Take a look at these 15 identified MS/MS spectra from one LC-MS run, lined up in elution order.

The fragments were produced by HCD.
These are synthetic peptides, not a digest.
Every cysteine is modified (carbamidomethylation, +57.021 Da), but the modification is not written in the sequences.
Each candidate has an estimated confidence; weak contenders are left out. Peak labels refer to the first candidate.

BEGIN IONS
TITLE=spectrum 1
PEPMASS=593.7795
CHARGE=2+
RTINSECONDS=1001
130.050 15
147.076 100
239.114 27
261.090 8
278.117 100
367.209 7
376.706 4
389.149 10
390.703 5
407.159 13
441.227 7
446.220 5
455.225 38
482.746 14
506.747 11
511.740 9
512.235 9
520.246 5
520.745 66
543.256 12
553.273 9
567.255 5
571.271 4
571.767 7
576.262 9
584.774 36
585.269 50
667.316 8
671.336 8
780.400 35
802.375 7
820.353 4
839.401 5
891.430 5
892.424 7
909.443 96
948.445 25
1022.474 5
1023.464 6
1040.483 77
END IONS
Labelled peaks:
y1+ +Q: 147.076
y2+ +M: 278.117
y3+ +E: 407.159
y4+ +I: 520.246
y7+ +GEN: 820.353
y8+ +K: 948.445
y9++ +H: 543.256
b2+ +TH: 239.114
b3+ +K: 367.209
b5+ +GE: 553.273
b6+ +N: 667.316
b7+ +I: 780.400
b7++: 390.703
b8+ +E: 909.443
b8++: 455.225
b9+ +M: 1040.483
b9++: 520.745
y1-NH3+: 130.050
y2-NH3+: 261.090
y3-H2O+: 389.149
b8-H2O+: 891.430
b8-NH3+: 892.424
b8-H2O++: 446.220
b9-H2O+: 1022.474
b9-NH3+: 1023.464
b9-H2O++: 511.740
b9-NH3++: 512.235
precursor-H2O++: 584.774
precursor-NH3++: 585.269
Top hit: THKGENIEMQ [confident]

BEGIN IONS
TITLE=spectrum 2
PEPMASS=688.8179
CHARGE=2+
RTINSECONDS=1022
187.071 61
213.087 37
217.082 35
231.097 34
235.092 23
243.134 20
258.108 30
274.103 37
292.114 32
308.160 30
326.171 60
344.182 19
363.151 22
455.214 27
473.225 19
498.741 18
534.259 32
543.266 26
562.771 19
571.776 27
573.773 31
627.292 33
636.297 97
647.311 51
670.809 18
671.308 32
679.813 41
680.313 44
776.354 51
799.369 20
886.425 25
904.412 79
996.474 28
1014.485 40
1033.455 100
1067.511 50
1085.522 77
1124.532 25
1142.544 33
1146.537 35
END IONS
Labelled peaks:
y2+ +ES: 235.092
y3+ +G: 292.114
y4+ +A: 363.151
y6+ +RQ: 647.311
y7+ +E: 776.354
y8+ +Q: 904.412
y9+ +E: 1033.455
y10+ +I: 1146.537
y10++: 573.773
b2+ +ET: 231.097
b3+ +I: 344.182
b4+ +E: 473.225
b7+ +QER: 886.425
b8+ +Q: 1014.485
b9+ +A: 1085.522
b9++: 543.266
b10+ +G: 1142.544
b10++: 571.776
b11++ +E: 636.297
y2-H2O+: 217.082
y3-H2O+: 274.103
b2-H2O+: 213.087
b3-H2O+: 326.171
b4-H2O+: 455.214
b8-H2O+: 996.474
b8-H2O++: 498.741
b9-H2O+: 1067.511
b9-H2O++: 534.259
b10-H2O+: 1124.532
b10-H2O++: 562.771
b11-H2O++: 627.292
precursor-H2O++: 679.813
GE internal: 187.071
IE internal: 243.134
EQ internal: 258.108
precursor-H2O++ M+1: 680.313
Top hit: ETIEQERQAGES [confident]

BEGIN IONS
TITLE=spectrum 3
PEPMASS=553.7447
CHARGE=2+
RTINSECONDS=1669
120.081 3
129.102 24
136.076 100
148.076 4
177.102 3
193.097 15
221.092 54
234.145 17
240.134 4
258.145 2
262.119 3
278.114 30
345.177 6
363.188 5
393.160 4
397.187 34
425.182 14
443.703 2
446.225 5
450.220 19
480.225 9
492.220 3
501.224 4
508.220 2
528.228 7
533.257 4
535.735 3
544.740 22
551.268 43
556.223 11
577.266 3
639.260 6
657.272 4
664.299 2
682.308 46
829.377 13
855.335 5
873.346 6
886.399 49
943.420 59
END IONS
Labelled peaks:
y2+ +KS: 234.145
y3+ +E: 363.188
y4+ +S: 450.220
y5+ +T: 551.268
y6+ +M: 682.308
y7+ +F: 829.377
y8+ +G: 886.399
y8++: 443.703
y9+ +G: 943.420
b2+ +YG: 221.092
b3+ +G: 278.114
b4+ +F: 425.182
b5+ +M: 556.223
b6+ +T: 657.272
b8+ +SE: 873.346
b9++ +K: 501.224
y3-H2O+: 345.177
y5-H2O+: 533.257
y6-H2O+: 664.299
b6-H2O+: 639.260
b8-H2O+: 855.335
b9-H2O++: 492.220
a2+: 193.097
a4+: 397.187
a5+: 528.228
precursor-H2O++: 544.740
EK-H2O internal: 240.134
EK internal: 258.145
GGF internal: 262.119
GGFM internal: 393.160
TSEK internal: 446.225
imm F: 120.081
imm Y: 136.076
Top hit: YGGFMTSEKS [confident]

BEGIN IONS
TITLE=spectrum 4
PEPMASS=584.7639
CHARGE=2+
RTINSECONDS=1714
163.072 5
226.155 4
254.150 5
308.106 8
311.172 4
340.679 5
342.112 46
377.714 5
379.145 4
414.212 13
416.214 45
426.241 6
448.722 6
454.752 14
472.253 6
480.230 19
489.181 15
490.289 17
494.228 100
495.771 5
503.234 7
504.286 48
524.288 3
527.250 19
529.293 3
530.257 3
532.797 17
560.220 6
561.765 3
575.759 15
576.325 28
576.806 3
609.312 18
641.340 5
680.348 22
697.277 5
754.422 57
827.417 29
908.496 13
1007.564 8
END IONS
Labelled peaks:
y2+ +CY: 342.112
y3+ +F: 489.181
y4+ +A: 560.220
y5+ +H: 697.277
y8++ +RVT: 527.250
b4+: 472.253
b5+ +H: 609.312
b6+ +A: 680.348
b6++: 340.679
b7+ +F: 827.417
b7++: 414.212
b8++ +C: 494.228
precursor-H2O++: 575.759
FC internal: 308.106
AFC internal: 379.145
Top hit: DRVTHAFCY [confident]

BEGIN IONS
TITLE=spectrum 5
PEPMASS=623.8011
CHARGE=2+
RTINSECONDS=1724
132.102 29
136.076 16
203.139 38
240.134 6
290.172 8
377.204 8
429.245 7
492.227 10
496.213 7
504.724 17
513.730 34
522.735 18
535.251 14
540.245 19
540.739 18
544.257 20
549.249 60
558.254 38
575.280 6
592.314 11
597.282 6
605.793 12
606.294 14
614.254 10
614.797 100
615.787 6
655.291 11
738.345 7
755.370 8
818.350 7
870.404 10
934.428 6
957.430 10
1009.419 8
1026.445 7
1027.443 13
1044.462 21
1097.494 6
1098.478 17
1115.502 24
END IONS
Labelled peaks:
y1+ +I: 132.102
y2+ +A: 203.139
y3+ +S: 290.172
y4+ +S: 377.204
y5+ +D: 492.227
y6+ +Y: 655.291
y7+ +Y: 818.350
b4+: 429.245
b5+ +Y: 592.314
b6+ +Y: 755.370
b7+ +D: 870.404
b8+ +S: 957.430
b9+ +S: 1044.462
b9++: 522.735
b10+ +A: 1115.502
b10++: 558.254
b2-NH3+: 240.134
b5-NH3+: 575.280
b6-NH3+: 738.345
b9-H2O+: 1026.445
b9-NH3+: 1027.443
b9-H2O++: 513.730
b10-H2O+: 1097.494
b10-NH3+: 1098.478
b10-H2O++: 549.249
precursor-H2O++: 614.797
imm Y: 136.076
Top hit: QKATYYDSSAI [confident]

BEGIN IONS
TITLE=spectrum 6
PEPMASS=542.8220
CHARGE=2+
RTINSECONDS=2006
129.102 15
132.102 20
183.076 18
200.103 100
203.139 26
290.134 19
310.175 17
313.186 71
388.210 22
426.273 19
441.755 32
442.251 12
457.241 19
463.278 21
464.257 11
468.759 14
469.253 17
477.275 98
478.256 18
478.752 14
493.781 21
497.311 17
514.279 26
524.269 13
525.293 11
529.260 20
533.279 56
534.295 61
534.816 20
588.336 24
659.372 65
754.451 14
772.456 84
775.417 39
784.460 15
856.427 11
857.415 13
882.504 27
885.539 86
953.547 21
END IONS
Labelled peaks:
y1+ +L: 132.102
y2+ +A: 203.139
y5+ +KQE: 588.336
y6+ +A: 659.372
y7+ +L: 772.456
y8+ +L: 885.539
b2+ +AQ: 200.103
b3+ +L: 313.186
b4+ +L: 426.273
b5+ +A: 497.311
b8+ +KQE: 882.504
b8++: 441.755
b9+ +A: 953.547
b9++: 477.275
y7-H2O+: 754.451
b2-NH3+: 183.076
b9-NH3++: 468.759
AKQE internal: 457.241
Top hit: AQLLAKQEAL [confident]

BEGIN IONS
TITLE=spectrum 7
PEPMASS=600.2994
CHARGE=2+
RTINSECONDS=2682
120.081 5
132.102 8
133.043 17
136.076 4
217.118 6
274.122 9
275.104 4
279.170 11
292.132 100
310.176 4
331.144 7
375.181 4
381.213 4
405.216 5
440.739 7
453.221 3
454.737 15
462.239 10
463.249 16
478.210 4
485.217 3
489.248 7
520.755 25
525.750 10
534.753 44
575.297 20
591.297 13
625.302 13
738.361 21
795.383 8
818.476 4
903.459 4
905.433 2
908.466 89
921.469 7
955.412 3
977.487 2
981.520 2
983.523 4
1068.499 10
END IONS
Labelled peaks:
y1+ +L: 132.102
y2+ +C: 292.132
y3+ +L: 405.216
y4+ +G: 462.239
y5+ +Y: 625.302
y8+ +RTV: 981.520
b3+ +SMR: 375.181
b5+ +TV: 575.297
b6+ +Y: 738.361
b7+ +G: 795.383
b8+ +L: 908.466
b8++: 454.737
b9+ +C: 1068.499
b9++: 534.753
y2-H2O+: 274.122
b9-H2O++: 525.750
precursor-H2O++: 591.297
GLC internal: 331.144
imm C(cam): 133.043
imm Y: 136.076
Top hit: SMRTVYGLCL [confident]

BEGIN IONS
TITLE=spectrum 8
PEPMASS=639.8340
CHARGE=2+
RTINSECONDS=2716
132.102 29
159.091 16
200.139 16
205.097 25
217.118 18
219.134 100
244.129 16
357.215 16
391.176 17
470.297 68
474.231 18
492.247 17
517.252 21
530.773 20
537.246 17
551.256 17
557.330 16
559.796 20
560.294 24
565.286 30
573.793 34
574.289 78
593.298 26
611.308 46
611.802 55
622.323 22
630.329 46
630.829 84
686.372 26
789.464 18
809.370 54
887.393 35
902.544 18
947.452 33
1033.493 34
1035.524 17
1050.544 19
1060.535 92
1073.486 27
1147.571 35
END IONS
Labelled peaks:
y1+ +L: 132.102
y2+ +S: 219.134
y4+ +CL: 492.247
y5+ +T: 593.298
y7+ +SE: 809.370
b2+ +DK: 244.129
b3+ +L: 357.215
b4+ +L: 470.297
b5+ +S: 557.330
b6+ +E: 686.372
b8+ +TC: 947.452
b8++: 474.231
b9+ +L: 1060.535
b9++: 530.773
b10+ +S: 1147.571
b10++: 574.289
b10-H2O++: 565.286
precursor-H2O++: 630.829
Top hit: DKLLSETCLSL [confident]

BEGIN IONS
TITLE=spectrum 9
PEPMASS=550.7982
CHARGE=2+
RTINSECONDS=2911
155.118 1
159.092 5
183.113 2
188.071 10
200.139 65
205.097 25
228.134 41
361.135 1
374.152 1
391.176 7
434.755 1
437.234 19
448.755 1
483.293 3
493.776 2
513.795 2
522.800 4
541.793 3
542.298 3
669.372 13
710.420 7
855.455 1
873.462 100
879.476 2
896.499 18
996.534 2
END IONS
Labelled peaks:
y1+ +W: 205.097
y2+ +W: 391.176
y7+: 873.462
y7++: 437.234
y8++ +L: 493.776
b2+ +NL: 228.134
b7+: 710.420
b8+ +W: 896.499
b8++: 448.755
y7-H2O+: 855.455
b8-NH3+: 879.476
a2+: 200.139
precursor-H2O++: 541.793
PKSGL internal: 483.293
PKSGLW internal: 669.372
imm W: 159.092
precursor-H2O++ M+1: 542.298
Top hit: NLPKSGLWW [confident]

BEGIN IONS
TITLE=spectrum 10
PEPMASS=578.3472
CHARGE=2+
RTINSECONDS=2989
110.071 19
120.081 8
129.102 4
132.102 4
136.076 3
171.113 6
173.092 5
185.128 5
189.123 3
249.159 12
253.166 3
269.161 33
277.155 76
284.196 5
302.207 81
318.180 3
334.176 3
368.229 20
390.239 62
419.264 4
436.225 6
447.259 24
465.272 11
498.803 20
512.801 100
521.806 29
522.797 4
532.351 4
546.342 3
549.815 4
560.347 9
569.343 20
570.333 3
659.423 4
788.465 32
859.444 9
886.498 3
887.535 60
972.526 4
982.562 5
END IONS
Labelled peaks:
y1+ +L: 132.102
y2+ +H: 269.161
y3+ +V: 368.229
y7+: 886.498
y8++ +R: 521.806
b4+: 546.342
b5+ +L: 659.423
b6+ +E: 788.465
b7+ +V: 887.535
b8++ +H: 512.801
b2-NH3+: 253.166
precursor-H2O++: 569.343
YL-CO internal: 249.159
YL internal: 277.155
YLL internal: 390.239
imm H: 110.071
imm Y: 136.076
Top hit: LRYLLEVHL [confident]

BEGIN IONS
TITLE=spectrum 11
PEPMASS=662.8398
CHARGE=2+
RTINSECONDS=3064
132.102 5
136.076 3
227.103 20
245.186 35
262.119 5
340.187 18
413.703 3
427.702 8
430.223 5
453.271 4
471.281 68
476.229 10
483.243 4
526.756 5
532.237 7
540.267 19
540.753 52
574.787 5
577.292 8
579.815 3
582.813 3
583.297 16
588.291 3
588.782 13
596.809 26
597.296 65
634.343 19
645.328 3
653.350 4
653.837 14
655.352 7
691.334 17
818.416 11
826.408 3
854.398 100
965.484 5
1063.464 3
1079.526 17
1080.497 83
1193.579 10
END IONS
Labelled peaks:
y1+ +L: 132.102
y2+ +L: 245.186
y4+ +PE: 471.281
y5+ +Y: 634.343
b3+ +RCL: 430.223
b4+ +F: 577.292
b5+ +N: 691.334
b6+ +Y: 854.398
b6++: 427.702
b7++ +P: 476.229
b8+ +E: 1080.497
b8++: 540.753
b9+ +L: 1193.579
b9++: 597.296
y4-H2O+: 453.271
b8-NH3+: 1063.464
b8-NH3++: 532.237
b9-H2O++: 588.291
b9-NH3++: 588.782
a6+: 826.408
precursor-H2O++: 653.837
PE internal: 227.103
FN internal: 262.119
PEL internal: 340.187
imm Y: 136.076
Top hit: RCLFNYPELL [confident]

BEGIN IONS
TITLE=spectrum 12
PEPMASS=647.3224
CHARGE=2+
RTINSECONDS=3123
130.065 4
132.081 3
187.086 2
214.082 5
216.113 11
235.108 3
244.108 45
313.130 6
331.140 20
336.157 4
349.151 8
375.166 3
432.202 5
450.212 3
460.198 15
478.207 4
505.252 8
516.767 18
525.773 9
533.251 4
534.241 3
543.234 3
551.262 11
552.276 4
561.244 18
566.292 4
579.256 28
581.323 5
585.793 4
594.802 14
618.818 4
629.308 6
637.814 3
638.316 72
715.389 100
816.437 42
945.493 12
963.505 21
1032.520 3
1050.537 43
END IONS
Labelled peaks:
y3+ +WGS: 349.151
y4+ +R: 505.252
y6+ +PL: 715.389
y7+ +T: 816.437
y8+ +F: 963.505
y9+ +S: 1050.537
y9++: 525.773
y10++ +W: 618.818
b2+ +GW: 244.108
b3+ +S: 331.140
b4+ +F: 478.207
b5+ +T: 579.256
b8+ +PLR: 945.493
b9++ +W: 566.292
b10++ +G: 594.802
y9-H2O+: 1032.520
y9-H2O++: 516.767
b3-H2O+: 313.130
b4-H2O+: 460.198
b5-H2O+: 561.244
b10-H2O++: 585.793
a2+: 216.113
a4+: 450.212
a5+: 551.262
precursor-H2O++: 638.316
SF internal: 235.108
SFT internal: 336.157
Top hit: GWSFTPLRWGS [confident]

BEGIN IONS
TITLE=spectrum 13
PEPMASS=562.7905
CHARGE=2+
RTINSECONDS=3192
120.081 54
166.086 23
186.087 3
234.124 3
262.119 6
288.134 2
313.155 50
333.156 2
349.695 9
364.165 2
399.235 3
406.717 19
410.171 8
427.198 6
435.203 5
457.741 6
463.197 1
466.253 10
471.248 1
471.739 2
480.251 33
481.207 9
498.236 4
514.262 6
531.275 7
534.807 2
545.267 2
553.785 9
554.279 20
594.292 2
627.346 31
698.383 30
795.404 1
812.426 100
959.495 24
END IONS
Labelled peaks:
y1+ +F: 166.086
y2+ +F: 313.155
y3+ +N: 427.198
y4+ +A: 498.236
b3+ +REL: 399.235
b4+ +D: 514.262
b5+ +I: 627.346
b6+ +A: 698.383
b6++: 349.695
b7+ +N: 812.426
b7++: 406.717
b8+ +F: 959.495
b8++: 480.251
y3-NH3+: 410.171
y4-NH3+: 481.207
y5-NH3+: 594.292
b7-NH3+: 795.404
b8-H2O++: 471.248
b8-NH3++: 471.739
precursor-H2O++: 553.785
precursor-NH3++: 554.279
AN internal: 186.087
NF-CO internal: 234.124
NF internal: 262.119
ANF internal: 333.156
imm F: 120.081
Top hit: RELDIANFF [confident]

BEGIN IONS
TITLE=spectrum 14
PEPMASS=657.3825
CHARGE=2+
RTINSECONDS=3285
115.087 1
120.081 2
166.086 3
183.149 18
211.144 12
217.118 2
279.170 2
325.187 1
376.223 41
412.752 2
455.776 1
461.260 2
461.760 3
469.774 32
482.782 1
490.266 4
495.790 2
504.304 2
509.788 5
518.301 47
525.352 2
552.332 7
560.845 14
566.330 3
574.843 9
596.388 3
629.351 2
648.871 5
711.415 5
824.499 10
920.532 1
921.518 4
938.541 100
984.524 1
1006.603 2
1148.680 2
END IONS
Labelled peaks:
y1+ +F: 166.086
y2+ +I: 279.170
y3+ +P: 376.223
y4+ +N: 490.266
b5+: 525.352
b6+ +A: 596.388
b7+ +D: 711.415
b8+ +L: 824.499
b8++: 412.752
b9+ +N: 938.541
b9++: 469.774
b10++ +P: 518.301
b11+ +I: 1148.680
b11++: 574.843
b9-H2O+: 920.532
b9-NH3+: 921.518
b9-NH3++: 461.260
b10-NH3++: 509.788
b11-NH3++: 566.330
precursor-NH3++: 648.871
PI-CO internal: 183.149
PI internal: 211.144
LNP internal: 325.187
imm F: 120.081
b9-NH3++ M+1: 461.760
Top hit: ALRLAADLNPIF [confident]

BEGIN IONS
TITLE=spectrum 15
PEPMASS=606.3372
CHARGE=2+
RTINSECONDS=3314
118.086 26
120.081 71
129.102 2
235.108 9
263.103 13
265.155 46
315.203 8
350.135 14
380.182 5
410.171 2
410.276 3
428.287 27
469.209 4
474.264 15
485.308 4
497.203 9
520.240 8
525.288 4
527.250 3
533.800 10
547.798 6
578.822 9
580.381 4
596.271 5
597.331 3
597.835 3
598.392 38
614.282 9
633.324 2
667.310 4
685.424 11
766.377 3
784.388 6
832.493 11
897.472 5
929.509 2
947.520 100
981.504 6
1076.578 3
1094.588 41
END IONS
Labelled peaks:
y1+ +V: 118.086
y2+ +F: 265.155
y3+ +D: 380.182
y4+ +F: 527.250
y5+ +S: 614.282
y7+ +GL: 784.388
y8+ +I: 897.472
b3+ +KSV: 315.203
b4+ +I: 428.287
b5+ +G: 485.308
b6+ +L: 598.392
b7+ +S: 685.424
b8+ +F: 832.493
b9+ +D: 947.520
b9++: 474.264
b10+ +F: 1094.588
b10++: 547.798
y5-H2O+: 596.271
y7-H2O+: 766.377
b4-H2O+: 410.276
b6-H2O+: 580.381
b9-H2O+: 929.509
b10-H2O+: 1076.578
precursor-H2O++: 597.331
SF internal: 235.108
FD internal: 263.103
SFD internal: 350.135
FDF internal: 410.171
SFDF internal: 497.203
imm F: 120.081
precursor-H2O++ M+1: 597.835
Top hit: KSVIGLSFDFV [confident]